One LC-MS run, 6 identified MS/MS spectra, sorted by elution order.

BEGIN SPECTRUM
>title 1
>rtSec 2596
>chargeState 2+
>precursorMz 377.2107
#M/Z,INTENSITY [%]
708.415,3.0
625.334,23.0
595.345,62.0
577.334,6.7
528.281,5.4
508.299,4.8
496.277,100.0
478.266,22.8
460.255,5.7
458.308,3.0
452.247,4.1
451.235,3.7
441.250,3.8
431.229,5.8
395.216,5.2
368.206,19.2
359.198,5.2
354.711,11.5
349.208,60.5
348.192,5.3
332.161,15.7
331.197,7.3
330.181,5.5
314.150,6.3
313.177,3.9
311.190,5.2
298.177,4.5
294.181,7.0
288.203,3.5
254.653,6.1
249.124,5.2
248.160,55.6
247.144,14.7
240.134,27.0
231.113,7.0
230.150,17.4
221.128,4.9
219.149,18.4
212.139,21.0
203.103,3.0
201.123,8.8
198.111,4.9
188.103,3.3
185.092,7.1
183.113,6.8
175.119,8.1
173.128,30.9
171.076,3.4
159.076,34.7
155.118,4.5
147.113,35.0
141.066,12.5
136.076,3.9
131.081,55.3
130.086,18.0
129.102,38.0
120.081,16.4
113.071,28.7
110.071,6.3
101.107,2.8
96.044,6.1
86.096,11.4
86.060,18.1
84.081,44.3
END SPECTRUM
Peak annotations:
496.277: y4
595.345: y5
349.208: y3
248.160: y2
131.081: a2
84.081: Imm-K-NH3
129.102: y1-H2O
147.113: y1
159.076: b2
173.128: internal-TV-CO
240.134: b3-H2O
478.266: y4-H2O
368.206: precursor-H2O++
219.149: internal-VF-CO
130.086: y1-NH3
230.150: a3
120.081: Imm-F
247.144: internal-VF
141.066: b2-H2O
201.123: internal-TV
331.197: y3-H2O
185.092: internal-TT-H2O
231.113: internal-FT-H2O
183.113: internal-TV-H2O
577.334: y5-H2O
330.181: internal-TVF-H2O
348.192: internal-TVF
249.124: internal-FT
221.128: internal-FT-CO
298.177: y5++
203.103: internal-TT
101.107: Imm-K
Leading candidate: GTVFTTK (confidence 99%)
Modified residues: none
Chemical formula: C34H56N8O11
Monoisotopic mass: 752.4069 Da
Matched intensity: 75%
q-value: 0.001

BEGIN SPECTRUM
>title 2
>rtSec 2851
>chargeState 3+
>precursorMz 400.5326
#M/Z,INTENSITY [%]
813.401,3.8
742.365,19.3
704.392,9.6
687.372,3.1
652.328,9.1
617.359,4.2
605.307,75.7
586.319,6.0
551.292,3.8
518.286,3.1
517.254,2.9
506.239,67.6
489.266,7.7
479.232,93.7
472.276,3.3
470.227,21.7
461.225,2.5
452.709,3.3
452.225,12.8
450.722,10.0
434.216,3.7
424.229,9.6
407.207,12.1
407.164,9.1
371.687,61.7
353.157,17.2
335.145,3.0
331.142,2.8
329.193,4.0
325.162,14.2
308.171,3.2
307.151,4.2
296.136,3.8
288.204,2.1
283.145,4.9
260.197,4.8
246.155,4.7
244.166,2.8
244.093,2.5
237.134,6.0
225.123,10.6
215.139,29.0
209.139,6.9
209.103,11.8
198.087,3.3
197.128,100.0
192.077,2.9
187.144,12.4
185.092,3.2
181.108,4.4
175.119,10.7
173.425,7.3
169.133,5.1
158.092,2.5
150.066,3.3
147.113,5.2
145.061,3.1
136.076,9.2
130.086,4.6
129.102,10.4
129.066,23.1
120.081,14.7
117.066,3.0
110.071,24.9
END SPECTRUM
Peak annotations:
479.232: y9++
605.307: y5
506.239: y4
371.687: y6++
215.139: a2
110.071: Imm-H
470.227: y9-H2O++
742.365: y6
353.157: internal-GSAH
407.207: y7++
209.103: internal-AH
175.119: y1
225.123: b2-H2O
450.722: y8++
209.139: internal-HV-CO
237.134: internal-HV
246.155: y2
181.108: internal-AH-CO
296.136: internal-SAH
813.401: y7
308.171: internal-AHV
145.061: internal-GS
117.066: internal-GS-CO
158.092: y1-NH3
Leading candidate: EIGSAHVVC[+58.0055]AR (confidence 90%)

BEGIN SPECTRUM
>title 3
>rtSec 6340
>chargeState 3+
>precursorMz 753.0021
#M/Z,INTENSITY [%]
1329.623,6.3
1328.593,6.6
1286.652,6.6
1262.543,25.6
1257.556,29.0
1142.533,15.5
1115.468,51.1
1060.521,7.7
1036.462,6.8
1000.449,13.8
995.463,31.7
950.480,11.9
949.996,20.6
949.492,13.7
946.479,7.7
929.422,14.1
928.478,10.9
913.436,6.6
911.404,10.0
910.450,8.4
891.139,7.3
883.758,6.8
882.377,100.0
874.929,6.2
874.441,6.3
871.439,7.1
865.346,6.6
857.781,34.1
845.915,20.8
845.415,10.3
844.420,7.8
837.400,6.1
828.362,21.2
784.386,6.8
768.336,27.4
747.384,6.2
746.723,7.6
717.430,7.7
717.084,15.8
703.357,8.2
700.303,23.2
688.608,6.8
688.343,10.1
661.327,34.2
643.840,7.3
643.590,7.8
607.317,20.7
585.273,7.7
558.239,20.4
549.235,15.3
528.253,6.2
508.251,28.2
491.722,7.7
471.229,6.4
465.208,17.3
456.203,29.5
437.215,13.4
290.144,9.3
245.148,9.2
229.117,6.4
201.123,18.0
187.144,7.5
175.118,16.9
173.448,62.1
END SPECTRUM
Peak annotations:
882.377: y7
1115.468: b11
995.463: y8
456.203: b9-H2O++
1257.556: y10
508.251: y4
768.336: y6
1262.543: b12
700.303: b7
828.362: b8
607.317: y5
558.239: b11++
465.208: b9++
175.118: y1
1142.533: y9
549.235: b11-H2O++
1000.449: b10
437.215: y3
911.404: b9-H2O
290.144: y2
491.722: b10-H2O++
585.273: b6
1328.593: y11
865.346: y7-NH3
471.229: b4
528.253: b5
Leading candidate: RGQEGGDQTADFINC[+58.0055]VAFDR (confidence 90%)

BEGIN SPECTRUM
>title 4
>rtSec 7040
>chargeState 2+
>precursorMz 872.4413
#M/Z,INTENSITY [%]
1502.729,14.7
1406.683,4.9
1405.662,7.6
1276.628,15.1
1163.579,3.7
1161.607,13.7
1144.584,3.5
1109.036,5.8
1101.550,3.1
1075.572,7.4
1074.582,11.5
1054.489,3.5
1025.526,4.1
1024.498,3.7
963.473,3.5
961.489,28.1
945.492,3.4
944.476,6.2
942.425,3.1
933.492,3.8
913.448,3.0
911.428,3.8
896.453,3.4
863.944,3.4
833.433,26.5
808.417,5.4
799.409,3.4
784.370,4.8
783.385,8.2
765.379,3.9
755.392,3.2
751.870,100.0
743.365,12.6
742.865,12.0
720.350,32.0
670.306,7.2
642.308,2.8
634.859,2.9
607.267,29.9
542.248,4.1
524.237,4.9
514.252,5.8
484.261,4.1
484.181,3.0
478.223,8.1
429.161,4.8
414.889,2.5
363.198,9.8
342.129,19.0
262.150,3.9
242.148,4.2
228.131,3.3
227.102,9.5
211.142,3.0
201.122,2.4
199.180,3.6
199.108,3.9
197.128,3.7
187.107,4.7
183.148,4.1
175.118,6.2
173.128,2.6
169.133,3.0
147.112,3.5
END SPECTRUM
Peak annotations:
751.870: y13++
720.350: y6
607.267: y5
961.489: y8
833.433: y7
342.129: internal-PED
1276.628: y11
1502.729: y13
1161.607: y10
743.365: y13-NH3++
742.865: y13-H2O++
1074.582: y9
363.198: y3
227.102: internal-PE
783.385: b8
478.223: y4
1405.662: y12
670.306: b7
944.476: y8-NH3
175.118: y1
808.417: y14++
429.161: internal-PEDS
242.148: b3
183.148: internal-LP-CO
542.248: internal-PEDSL
765.379: b8-H2O
262.150: y2
199.108: internal-PE-CO
1144.584: y10-NH3
799.409: y14-H2O++
755.392: a8
211.142: internal-LP
642.308: a7
173.128: internal-SL-CO
201.122: internal-SL
Leading candidate: AGLPEDSLQLIEDTSR (confidence 99%)
Modified residues: none
Chemical formula: C73H122N20O29
Monoisotopic mass: 1742.8687 Da
Matched intensity: 79%
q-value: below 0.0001

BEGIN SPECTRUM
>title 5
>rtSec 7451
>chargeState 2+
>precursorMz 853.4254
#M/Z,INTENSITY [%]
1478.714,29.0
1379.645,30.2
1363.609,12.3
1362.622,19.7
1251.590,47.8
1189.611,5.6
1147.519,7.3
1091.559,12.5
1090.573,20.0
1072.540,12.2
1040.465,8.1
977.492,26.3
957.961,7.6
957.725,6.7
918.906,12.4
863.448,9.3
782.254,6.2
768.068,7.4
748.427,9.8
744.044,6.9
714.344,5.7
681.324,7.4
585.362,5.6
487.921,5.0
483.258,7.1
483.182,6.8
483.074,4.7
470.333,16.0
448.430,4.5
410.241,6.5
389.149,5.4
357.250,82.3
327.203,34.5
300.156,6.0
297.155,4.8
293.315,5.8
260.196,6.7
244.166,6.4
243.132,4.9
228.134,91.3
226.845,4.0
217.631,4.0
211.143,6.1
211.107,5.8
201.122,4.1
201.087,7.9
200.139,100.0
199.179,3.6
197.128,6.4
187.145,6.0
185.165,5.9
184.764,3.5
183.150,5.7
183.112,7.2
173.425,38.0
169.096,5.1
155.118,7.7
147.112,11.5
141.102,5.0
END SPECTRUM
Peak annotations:
200.139: a2
228.134: b2
357.250: y3
1251.590: y10
327.203: b3
1379.645: y11
1478.714: y12
977.492: y8
1090.573: y9
1362.622: y11-NH3
470.333: y4
147.112: y1
748.427: y6
863.448: y7
681.324: y11-H2O++
260.196: y2
211.143: internal-IP
211.107: b2-NH3
183.150: internal-IP-CO
585.362: y5
389.149: internal-VQC[+58.0055]
Leading candidate: NIVQC[+58.0055]LNDYDIPLK (confidence 90%)

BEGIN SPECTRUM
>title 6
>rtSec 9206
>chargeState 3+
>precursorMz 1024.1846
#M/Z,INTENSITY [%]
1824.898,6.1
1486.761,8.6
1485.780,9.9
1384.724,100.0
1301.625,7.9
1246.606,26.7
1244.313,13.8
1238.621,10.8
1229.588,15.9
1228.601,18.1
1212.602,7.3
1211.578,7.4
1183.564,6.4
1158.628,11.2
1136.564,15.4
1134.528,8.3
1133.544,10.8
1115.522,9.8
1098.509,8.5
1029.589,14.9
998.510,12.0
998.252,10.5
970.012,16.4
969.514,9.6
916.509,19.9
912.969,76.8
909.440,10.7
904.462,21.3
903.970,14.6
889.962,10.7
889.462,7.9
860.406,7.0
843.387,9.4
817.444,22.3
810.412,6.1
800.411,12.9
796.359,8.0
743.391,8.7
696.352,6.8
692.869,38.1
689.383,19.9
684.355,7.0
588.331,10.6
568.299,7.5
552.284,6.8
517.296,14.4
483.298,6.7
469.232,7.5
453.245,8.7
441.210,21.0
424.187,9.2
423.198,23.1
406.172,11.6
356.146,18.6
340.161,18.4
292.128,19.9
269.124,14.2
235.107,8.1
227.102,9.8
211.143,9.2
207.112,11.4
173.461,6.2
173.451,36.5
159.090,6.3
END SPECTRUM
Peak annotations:
1384.724: y12
912.969: y17++
692.869: y12++
1246.606: b11
817.444: y7
904.462: y17-NH3++
441.210: internal-PGNAT
689.383: y6
916.509: y8
356.146: internal-PEE
340.161: internal-PGNA
1228.601: b11-H2O
970.012: y18++ 13C
1229.588: b11-NH3
1029.589: y9
903.970: y17-H2O++
517.296: y4
269.124: internal-NGP
800.411: y7-NH3
1158.628: y10
1133.544: b10
588.331: y5
1485.780: y13
1115.522: b10-H2O
227.102: internal-PE
969.514: y18++
843.387: b8-NH3
211.143: internal-IP
743.391: y13++
568.299: internal-PEELV
684.355: y12-NH3++
860.406: b8
696.352: internal-PEELVQ
159.090: Imm-W
1824.898: y17
Leading candidate: YENGPSIVSWIPGNATPEELVQTAEQIK (confidence 90%)
Modified residues: none
Chemical formula: C137H212N34O46
Monoisotopic mass: 3069.5295 Da
Matched intensity: 67%
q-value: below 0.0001

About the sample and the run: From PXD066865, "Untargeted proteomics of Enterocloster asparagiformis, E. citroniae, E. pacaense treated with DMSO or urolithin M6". For digestion, trypsin was used. MS instrument: Orbitrap Fusion.